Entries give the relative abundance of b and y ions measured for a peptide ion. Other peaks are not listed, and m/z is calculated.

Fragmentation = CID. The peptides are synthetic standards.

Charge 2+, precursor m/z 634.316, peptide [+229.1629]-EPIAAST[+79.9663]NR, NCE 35
```
289.1619,100.0 = y2+
314.6262,2.0 = y5++
350.1447,5.0 = y6++
359.2128,81.0 = b1+
406.6867,3.0 = y7++
455.2131,2.0 = y8++
456.2656,5.0 = b2+
470.1759,8.0 = y3+
557.2079,12.0 = y4+
569.3496,50.0 = b3+
628.2451,4.0 = y5+
640.3867,13.0 = b4+
699.2822,18.0 = y6+
711.4238,33.0 = b5+
798.4559,12.0 = b6+
812.3662,20.0 = y7+
909.4189,55.0 = y8+
979.4699,4.0 = b7+
1093.5128,12.0 = b8+
```

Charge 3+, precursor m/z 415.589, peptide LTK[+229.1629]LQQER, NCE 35
```
152.5844,2.0 = y2++
175.1190,48.0 = y1+
215.1390,11.0 = b2+
216.6137,5.0 = y3++
280.6430,7.0 = y4++
286.7021,6.0 = b3++
304.1616,15.0 = y2+
337.1850,27.0 = y5++
343.2441,15.0 = b4++
407.2734,100.0 = b5++
432.2201,50.0 = y3+
471.3027,11.0 = b6++
515.8140,100.0 = y6++
535.8240,13.0 = b7++
560.2787,39.0 = y4+
566.3378,23.0 = y7++
572.3969,34.0 = b3+
673.3628,16.0 = y5+
685.4810,4.0 = b4+
```

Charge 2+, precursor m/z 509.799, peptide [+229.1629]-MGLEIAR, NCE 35
```
175.1190,26.0 = y1+
246.1561,2.0 = y2+
359.2401,52.0 = y3+
361.2107,12.0 = b1+
418.2321,7.0 = b2+
488.2827,7.0 = y4+
531.3162,15.0 = b3+
601.3668,4.0 = y5+
658.3882,31.0 = y6+
660.3588,100.0 = b4+
773.4429,50.0 = b5+
844.4800,47.0 = b6+
```

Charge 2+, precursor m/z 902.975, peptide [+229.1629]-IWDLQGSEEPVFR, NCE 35
```
343.2543,17.5 = b1+
518.3085,47.4 = y4+
529.3336,14.0 = b2+
644.3605,100.0 = b3+
647.3511,21.1 = y5+
757.4446,19.3 = b4+
776.3937,5.3 = y6+
863.4258,7.0 = y7+
885.5032,31.6 = b5+
920.4472,19.3 = y8+
942.5247,7.0 = b6+
1029.5566,5.3 = b7+
1048.5059,12.3 = y9+
1158.5992,21.1 = b8+
1161.5898,93.0 = y10+
1276.6168,17.5 = y11+
1287.6418,47.4 = b9+
1462.6962,40.4 = y12+
1483.7631,5.3 = b11+
1630.8314,7.0 = b12+
```

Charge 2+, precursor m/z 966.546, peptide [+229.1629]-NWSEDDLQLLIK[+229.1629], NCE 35
```
344.2131,20.0 = b1+
376.2757,62.0 = y1+
489.3598,52.0 = y2+
530.2924,22.0 = b2+
536.3524,1.0 = y7++
602.4438,43.0 = y3+
617.3245,14.0 = b3+
715.5280,35.0 = y4+
746.3671,27.0 = b4+
843.5865,23.0 = y5+
861.3940,97.0 = b5+
956.6706,62.0 = y6+
976.4210,100.0 = b6+
1071.6975,76.0 = y7+
1089.5050,25.0 = b7+
1186.7245,24.0 = y8+
1217.5636,48.0 = b8+
1315.7671,11.0 = y9+
1330.6477,46.0 = b9+
1402.7991,32.0 = y10+
1443.7317,58.0 = b10+
1556.8158,54.0 = b11+
1588.8784,19.0 = y11+
```

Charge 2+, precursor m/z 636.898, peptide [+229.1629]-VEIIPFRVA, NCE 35
```
329.2386,13.0 = b1+
345.2245,1.0 = y3+
458.2812,36.0 = b2+
542.8395,100.0 = b7++
571.3653,36.0 = b3+
589.3456,26.0 = y5+
592.3737,8.0 = b8++
684.4493,70.0 = b4+
702.4297,14.0 = y6+
781.5021,1.0 = b5+
815.5138,26.0 = y7+
928.5705,7.0 = b6+
944.5564,32.0 = y8+
```

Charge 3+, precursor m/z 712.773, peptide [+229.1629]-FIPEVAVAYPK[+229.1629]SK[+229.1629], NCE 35
```
376.2757,15.0 = y1+
377.2386,50.0 = b1+
459.3128,78.0 = y4++
463.3078,14.0 = y2+
490.3227,69.0 = b2+
540.8445,66.0 = y5++
576.3631,24.0 = y6++
587.3754,2.0 = b3+
625.8973,20.0 = y7++
661.4158,18.0 = y8++
716.4180,23.0 = b4+
775.4713,5.0 = y10++
815.4865,17.0 = b5+
820.5657,7.0 = y3+
823.9977,89.0 = y11++
837.5052,10.0 = b11++
880.5397,30.0 = y12++
886.5236,33.0 = b6+
917.6184,100.0 = y4+
985.5920,13.0 = b7+
1056.6292,25.0 = b8+
1080.6818,28.0 = y5+
1151.7189,17.0 = y6+
1219.6924,11.0 = b9+
1250.7872,6.0 = y7+
1321.8243,4.0 = y8+
```